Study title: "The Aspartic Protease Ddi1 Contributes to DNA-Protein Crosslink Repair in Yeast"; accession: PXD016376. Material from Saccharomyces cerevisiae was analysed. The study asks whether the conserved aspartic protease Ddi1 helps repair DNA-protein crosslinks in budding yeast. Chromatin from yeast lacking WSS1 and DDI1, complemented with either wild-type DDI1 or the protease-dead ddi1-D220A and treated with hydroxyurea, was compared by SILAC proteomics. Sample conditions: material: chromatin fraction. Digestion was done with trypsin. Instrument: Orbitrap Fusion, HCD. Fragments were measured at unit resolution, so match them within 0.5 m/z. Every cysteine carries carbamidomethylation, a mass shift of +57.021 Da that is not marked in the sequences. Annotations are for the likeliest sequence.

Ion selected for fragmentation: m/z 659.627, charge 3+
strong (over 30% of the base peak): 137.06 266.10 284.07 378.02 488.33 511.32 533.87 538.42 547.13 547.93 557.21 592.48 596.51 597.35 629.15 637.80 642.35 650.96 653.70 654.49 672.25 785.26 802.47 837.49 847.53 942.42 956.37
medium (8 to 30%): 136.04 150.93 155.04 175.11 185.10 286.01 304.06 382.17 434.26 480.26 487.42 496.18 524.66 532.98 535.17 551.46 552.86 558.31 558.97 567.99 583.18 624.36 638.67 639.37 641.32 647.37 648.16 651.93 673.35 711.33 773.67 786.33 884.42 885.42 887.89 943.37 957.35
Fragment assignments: 155.04 (y1), 284.07 (y2), 557.21 (y5), 672.25 (y6), 785.26 (y7), 884.42 (y8), 511.32 (y9^2), 647.37 (y12^2), 773.67 (y14^2), 535.17 (y15^3), 837.49 (y16^2), 887.89 (y17^2), 592.48 (y17^3), 304.06 (b3), 956.37 (b10), 547.13 (b11^2), 596.51 (b12^2), 847.53 (b17^2), 137.06 (y1-H2O), 382.17 (y3-NH3), 286.01 (b3-H2O), 175.11 (a2), 673.35 (y6+i), 786.33 (y7+i), 885.42 (y8+i), 957.35 (b10+i)
Rank 1: SDTAGHDSANHVIDASDEK[Label:13C(6)15N(2)] [confident, 99%]
Modified residues: a heavy SILAC label on K19 | Monoisotopic mass: 1975.8599 Da | Intensity explained: 44% | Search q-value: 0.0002 | Protein's organism: Saccharomyces cerevisiae | Observed mass: 1975.859 Da